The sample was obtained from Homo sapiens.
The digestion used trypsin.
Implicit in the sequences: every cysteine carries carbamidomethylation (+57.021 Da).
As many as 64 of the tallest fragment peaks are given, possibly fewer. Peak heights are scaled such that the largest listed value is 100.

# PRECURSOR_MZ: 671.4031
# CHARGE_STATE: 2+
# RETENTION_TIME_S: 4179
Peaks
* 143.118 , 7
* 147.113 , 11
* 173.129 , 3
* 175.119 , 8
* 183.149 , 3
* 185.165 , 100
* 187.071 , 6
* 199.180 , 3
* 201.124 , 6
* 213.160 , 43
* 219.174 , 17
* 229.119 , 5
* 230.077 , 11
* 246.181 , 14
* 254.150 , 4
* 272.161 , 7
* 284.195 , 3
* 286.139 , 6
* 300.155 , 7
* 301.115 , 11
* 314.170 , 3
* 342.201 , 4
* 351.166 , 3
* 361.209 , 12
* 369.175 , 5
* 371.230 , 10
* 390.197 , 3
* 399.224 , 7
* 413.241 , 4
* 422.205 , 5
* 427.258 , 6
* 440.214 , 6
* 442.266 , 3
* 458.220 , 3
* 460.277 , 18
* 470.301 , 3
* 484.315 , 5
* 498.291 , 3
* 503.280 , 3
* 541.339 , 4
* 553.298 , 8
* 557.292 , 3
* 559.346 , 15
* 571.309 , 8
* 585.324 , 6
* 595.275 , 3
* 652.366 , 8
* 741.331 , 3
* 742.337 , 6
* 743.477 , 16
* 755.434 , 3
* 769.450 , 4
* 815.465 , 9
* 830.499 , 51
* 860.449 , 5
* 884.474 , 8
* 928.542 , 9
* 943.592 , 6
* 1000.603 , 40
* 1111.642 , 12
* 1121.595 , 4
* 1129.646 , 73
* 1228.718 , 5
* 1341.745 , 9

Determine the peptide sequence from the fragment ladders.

Precursor: m/z 671.4031; charge: 2+; neutral mass: 1340.792 Da.

y ladder as read from the C-terminus, with water plus a proton (19.018) as the base:
y1 147.113: +128.095 = K
y2 246.181: +99.068 = V
y3 361.209: +115.028 = D
y4 460.277: +99.068 = V
y5 559.346: +99.069 = V
y? 830.499: +271.153 = residues left unassigned
y? 1000.603: +170.104 = tentatively A + V, or G + L/I, order unknown
y? 1129.646: +129.043 = E
y? 1228.718: +99.072 = V
MH+ exceeds the last y ion by 113.08, corresponding to L/I

b series, read from the N-terminus, starting from a proton (1.007):
b2 213.160: +212.153 = tentatively L/I + V, order unknown
b3 342.201: +129.041 = E
b4 399.224: +57.023 = G

Between the cleavages of b 399.224 and y 830.499, by the precursor mass: 113.08 = L/I

Together the steps give LVEGL<271.153>VVDVK, with each open stretch written as its mass. Mass does not tell L from I, so L stands for either.

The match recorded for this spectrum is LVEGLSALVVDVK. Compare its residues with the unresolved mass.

The gap of 271.153 is SAL, calculated 271.153.
Peptide mass: 1340.792 Da (calculated).

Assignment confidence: very strong
Peaks accounted for: a2 at 185.165 | y11 at 1129.646 | y8 at 830.499 | b2 at 213.160 | y10 at 1000.603 | y4 at 460.277 | y5 at 559.346 | y2 at 246.181 | y11-H2O at 1111.642 | y3 at 361.209 | y1 at 147.113 | a4 at 371.230 | b7-H2O at 652.366 | b4 at 399.224 | internal-LSA at 272.161 | internal-EGL at 300.155 | internal-LS at 201.124 | internal-LVVD at 427.258 | internal-VEG at 286.139 | internal-EG at 187.071 | internal-VE at 229.119 | y12 at 1228.718 | internal-VVDV at 413.241 | y5-H2O at 541.339 | b3 at 342.201 | internal-LSA-H2O at 254.150 | internal-ALV at 284.195 | internal-VVD at 314.170 | y4-H2O at 442.266 | internal-LS-CO at 173.129